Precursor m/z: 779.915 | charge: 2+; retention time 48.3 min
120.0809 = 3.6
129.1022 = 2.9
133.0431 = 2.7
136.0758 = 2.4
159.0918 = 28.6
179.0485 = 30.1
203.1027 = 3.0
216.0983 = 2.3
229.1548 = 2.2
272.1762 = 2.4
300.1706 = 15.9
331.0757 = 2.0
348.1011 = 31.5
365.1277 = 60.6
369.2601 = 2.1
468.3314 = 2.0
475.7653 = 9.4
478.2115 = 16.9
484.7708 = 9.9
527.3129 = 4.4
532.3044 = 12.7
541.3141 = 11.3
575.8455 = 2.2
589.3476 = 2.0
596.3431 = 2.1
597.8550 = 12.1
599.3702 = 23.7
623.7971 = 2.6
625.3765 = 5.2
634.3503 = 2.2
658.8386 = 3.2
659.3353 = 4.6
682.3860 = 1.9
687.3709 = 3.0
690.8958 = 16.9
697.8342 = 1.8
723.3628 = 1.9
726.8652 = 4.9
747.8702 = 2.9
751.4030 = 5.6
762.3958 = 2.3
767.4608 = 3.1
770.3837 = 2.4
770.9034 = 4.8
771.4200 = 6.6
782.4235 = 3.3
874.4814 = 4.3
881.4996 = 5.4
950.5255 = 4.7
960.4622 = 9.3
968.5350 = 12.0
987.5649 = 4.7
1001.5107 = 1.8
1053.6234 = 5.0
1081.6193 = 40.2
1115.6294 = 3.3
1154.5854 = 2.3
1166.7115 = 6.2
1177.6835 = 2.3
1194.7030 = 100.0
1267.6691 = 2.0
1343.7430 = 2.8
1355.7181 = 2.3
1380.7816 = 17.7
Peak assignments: {"b11": 1194.7030, "y2": 365.1277, "b10": 1081.6193, "y1": 179.0485, "immonium W": 159.0918, "b5": 599.3702, "b12": 1380.7816, "b12(2+)": 690.8958, "y3": 478.2115, "int LW": 300.1706, "b10-H2O(2+)": 532.3044, "b11(2+)": 597.8550, "b9": 968.5350, "b10(2+)": 541.3141, "b9(2+)": 484.7708, "b9-H2O(2+)": 475.7653, "y8": 960.4622, "a11": 1166.7115, "b8": 881.4996, "a10": 1053.6234, "p-H2O(2+)": 770.9034, "b9-H2O": 950.5255, "b7": 767.4608, "immonium C(cam)": 133.0431, "int LW-CO": 272.1762, "b11-NH3": 1177.6835, "b3": 369.2601, "int PANSIL": 596.3431, "b4": 468.3314, "b11-NH3(2+)": 589.3476, "b12-NH3(2+)": 682.3860}
Best hit: IVRVMPANSILWC(+57.02) [99%]
Modifications: carbamidomethylation on C13
Molecular formula: C70H115N19O17S2
Theoretical neutral mass: 1557.8160 Da
Backbone bonds with an ion: 9 of 12
Neutral mass: 1557.815 Da

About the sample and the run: The sample: run type: standard. For these spectra the fragmentation method was HCD. The sample consists of synthetic peptides.